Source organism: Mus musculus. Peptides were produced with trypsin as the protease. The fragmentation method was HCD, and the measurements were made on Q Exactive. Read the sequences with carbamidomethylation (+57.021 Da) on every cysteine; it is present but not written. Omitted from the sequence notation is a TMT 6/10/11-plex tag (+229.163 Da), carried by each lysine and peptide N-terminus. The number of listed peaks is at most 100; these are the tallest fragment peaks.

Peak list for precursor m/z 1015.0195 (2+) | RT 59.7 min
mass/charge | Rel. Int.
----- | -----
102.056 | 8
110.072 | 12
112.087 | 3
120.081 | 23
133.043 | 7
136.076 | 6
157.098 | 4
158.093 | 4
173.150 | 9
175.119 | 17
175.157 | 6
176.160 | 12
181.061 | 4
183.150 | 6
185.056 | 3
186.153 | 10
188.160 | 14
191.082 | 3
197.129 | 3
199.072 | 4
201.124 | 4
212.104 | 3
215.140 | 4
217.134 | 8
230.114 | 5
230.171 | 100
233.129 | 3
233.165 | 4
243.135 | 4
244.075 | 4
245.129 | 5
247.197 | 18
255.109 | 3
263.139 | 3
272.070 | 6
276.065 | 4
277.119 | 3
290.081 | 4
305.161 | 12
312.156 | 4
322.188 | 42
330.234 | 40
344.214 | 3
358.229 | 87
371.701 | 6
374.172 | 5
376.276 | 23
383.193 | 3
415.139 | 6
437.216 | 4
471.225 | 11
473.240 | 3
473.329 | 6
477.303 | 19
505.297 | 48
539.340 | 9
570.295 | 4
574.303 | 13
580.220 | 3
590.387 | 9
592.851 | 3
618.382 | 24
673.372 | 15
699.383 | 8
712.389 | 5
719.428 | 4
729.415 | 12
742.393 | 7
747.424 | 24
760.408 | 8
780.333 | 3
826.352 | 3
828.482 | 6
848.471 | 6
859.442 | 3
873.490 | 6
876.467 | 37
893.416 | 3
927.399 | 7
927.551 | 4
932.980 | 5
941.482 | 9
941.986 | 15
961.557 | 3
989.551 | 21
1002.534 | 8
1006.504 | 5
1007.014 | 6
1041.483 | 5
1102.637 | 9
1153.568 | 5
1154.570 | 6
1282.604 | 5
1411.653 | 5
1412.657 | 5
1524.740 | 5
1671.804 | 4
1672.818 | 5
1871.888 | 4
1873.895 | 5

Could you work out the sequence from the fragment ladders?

The precursor m/z of 1015.0195 at charge 2+ translates to a neutral mass of 2028.024 Da.

Reading from the C-terminal end, the y series starts at water plus a proton (19.018):
y2 322.188: +303.170 = a gap, perhaps F + R
y3 437.216: +115.028 = D
y ion 826.352: +389.136 = an open gap
y ion 927.399: +101.047 = T
y ion 1153.568: +226.169 = possibly L/I + L/I
y ion 1282.604: +129.036 = E
y ion 1411.653: +129.049 = E
y ion 1524.740: +113.087 = L/I
y ion 1671.804: +147.064 = F
Last y ion to MH+: 357.23 = Q with the terminal +229.16

The b series goes from the N-terminus, and its starting value is a proton (1.007):
b1 358.229: +357.222 = Q with the terminal +229.16
b2 505.297: +147.068 = F
b3 618.382: +113.085 = L/I
b4 747.424: +129.042 = E
b5 876.467: +129.043 = E
b6 989.551: +113.084 = L/I
b7 1102.637: +113.086 = L/I

So far the sequence reads QFLEELLT(389.136 Da)D(303.170 Da), with masses in place of the unread parts. L = Leu or Ile.

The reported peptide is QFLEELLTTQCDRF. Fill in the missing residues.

TQC[Carbamidomethyl] accounts for the 389.136 gap (calc. 389.137).
RF accounts for the 303.170 gap (calc. 303.170).
Its calculated mass is 2028.019 Da, and the precursor gives 2028.024.

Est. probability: 0.99
Interpreted peaks:
102.056  imm. E
112.087  imm. R-NH3
120.081  imm. F
133.043  imm. C(cam)
197.129  internal LT-H2O
212.104  internal TQ-H2O
215.140  internal LT
230.114  internal TQ
230.171  intact tag
243.135  internal LE
276.065  internal CD
305.161  y2-NH3
322.188  y2
330.234  a1
358.229  b1
437.216  y3
477.303  a2
505.297  b2
580.220  y4-NH3
590.387  a3
618.382  b3
719.428  a4
729.415  b4-H2O
747.424  b4
826.352  y6
848.471  a5
859.442  b5-NH3
876.467  b5
927.399  y7
961.557  a6
989.551  b6
1006.504  precursor-NH3++
1007.014  precursor-NH3++ iso1
1102.637  b7
1153.568  y9
1154.570  y9 iso1
1282.604  y10
1411.653  y11
1412.657  y11 iso1
1524.740  y12
1671.804  y13
1672.818  y13 iso1